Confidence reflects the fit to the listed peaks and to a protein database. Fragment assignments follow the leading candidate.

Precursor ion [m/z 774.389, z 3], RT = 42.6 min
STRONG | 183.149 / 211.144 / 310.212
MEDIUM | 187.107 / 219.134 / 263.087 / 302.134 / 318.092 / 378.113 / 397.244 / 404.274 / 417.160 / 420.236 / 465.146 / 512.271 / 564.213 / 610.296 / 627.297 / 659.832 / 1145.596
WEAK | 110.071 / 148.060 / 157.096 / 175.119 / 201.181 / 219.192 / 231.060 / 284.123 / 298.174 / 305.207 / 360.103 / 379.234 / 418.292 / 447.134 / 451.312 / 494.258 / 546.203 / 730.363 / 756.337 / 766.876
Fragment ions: imm H at 110.071, y2+ at 219.134, b1+ at 420.236, b8++ at 610.296, b9++ at 659.832, b11++ at 766.876
Proposed sequence: [+304.2054]-DIHGESFEVVDQSAQGVTV
How sure: 0.85
Runners-up: something else, probability 0.15
Molecular formula: C93[13C]7H157N26[15N]O36 | Theoretical neutral mass: 2320.1490 Da | Matched intensity: 10% | Backbone bonds with an ion: 5 of 18 | Source protein: Glucosidase II subunit alpha (C7M84_001073, A0A3R7PRD0) | Species: Penaeus vannamei | Precursor neutral mass: 2320.145 Da | Cleavage: one end was not made by the enzyme

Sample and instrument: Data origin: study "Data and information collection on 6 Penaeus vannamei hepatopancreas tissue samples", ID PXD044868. Organism: Penaeus vannamei. Recorded for this sample: material: hepatopancreas; treatment: white spot syndrome virus infection; time: 12 h post infection. The sample was digested using trypsin. The instrument was Q Exactive HF.